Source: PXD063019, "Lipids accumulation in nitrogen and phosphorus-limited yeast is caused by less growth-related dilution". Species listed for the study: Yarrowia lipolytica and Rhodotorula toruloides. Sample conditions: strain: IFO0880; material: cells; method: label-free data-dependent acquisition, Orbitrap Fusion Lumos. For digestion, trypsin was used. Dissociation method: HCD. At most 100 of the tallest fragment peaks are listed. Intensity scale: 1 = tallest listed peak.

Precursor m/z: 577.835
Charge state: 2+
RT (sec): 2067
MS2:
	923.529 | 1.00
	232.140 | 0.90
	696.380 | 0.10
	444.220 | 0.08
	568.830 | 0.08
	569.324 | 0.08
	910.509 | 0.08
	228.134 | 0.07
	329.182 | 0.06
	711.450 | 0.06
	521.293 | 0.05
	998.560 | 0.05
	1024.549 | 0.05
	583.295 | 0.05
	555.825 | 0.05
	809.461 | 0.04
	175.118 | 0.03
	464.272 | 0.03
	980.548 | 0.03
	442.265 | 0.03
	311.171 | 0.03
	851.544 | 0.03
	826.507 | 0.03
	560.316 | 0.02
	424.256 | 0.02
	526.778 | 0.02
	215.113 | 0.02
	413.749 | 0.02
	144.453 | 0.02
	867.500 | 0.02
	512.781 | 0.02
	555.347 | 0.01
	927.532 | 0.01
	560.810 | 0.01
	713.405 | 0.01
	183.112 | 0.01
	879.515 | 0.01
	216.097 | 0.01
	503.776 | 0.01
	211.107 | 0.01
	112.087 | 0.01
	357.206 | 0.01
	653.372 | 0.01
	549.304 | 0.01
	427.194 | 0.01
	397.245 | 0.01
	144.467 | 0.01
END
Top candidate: INTLIRPDGR
Posterior probability: 0.99
Could also be: none close
Theoretical neutral mass: 1153.6568 Da
Matched intensity: 90%
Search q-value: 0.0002
Observed mass: 1153.655 Da
Annotated peaks:
175.118  y1
232.140  y2
444.220  y4
713.405  y6
357.206  y6++
413.749  y7++
927.532  y8
464.272  y8++
521.293  y9++
228.134  b2
329.182  b3
442.265  b4
555.347  b5
711.450  b6
923.529  b8
980.548  b9
215.113  y2-NH3
427.194  y4-NH3
583.295  y5-NH3
696.380  y6-NH3
809.461  y7-NH3
910.509  y8-NH3
1024.549  y9-NH3
512.781  y9-NH3++
211.107  b2-NH3
311.171  b3-H2O
424.256  b4-H2O
568.830  precursor-H2O++
569.324  precursor-NH3++
216.097  int NT
112.087  Imm-R-NH3